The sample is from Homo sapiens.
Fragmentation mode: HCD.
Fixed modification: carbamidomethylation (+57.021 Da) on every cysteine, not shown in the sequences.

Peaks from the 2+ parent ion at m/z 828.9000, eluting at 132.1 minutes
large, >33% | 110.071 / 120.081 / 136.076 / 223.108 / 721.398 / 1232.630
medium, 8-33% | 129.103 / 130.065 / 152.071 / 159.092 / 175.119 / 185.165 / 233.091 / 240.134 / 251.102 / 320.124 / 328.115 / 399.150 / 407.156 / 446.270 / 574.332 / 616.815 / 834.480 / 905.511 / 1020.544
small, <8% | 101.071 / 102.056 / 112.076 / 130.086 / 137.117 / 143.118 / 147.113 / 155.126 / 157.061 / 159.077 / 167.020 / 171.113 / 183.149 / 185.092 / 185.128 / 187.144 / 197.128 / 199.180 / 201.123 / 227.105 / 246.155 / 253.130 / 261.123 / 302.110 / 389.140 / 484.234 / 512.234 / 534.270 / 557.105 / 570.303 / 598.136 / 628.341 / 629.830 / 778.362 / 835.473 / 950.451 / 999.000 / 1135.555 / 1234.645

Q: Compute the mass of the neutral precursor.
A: The neutral mass is 1655.785 Da, from (m/z − 1.00728) × 2.

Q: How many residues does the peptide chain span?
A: A total of 15 residues.

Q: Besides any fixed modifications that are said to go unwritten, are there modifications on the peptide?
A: No.

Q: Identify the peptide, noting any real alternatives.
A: YSSSPDDAIFQSLAR (confident, 99%)

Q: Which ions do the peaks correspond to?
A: 101.071 -> Imm-Q, 120.081 -> Imm-F, 136.076 -> Imm-Y, 175.119 -> y1, 185.092 -> internal SP, 185.128 -> internal AI, 201.123 -> internal SL, 223.108 -> a2, 233.091 -> b2-H2O, 246.155 -> y2, 251.102 -> b2, 320.124 -> b3-H2O, 328.115 -> internal PDD, 399.150 -> internal PDDA, 407.156 -> b4-H2O, 446.270 -> y4, 512.234 -> internal PDDAI, 574.332 -> y5, 616.815 -> y11++, 721.398 -> y6, 834.480 -> y7, 905.511 -> y8, 1020.544 -> y9, 1135.555 -> y10, 1232.630 -> y11

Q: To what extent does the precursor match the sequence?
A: That is an error of +3.8 ppm, since the calculated m/z is 828.8968.

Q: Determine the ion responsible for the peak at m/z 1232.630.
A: m/z 1232.630 is labelled y11, which refers to the last 11 residues (PDDAIFQSLAR), charge 1+.

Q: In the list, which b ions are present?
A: b2.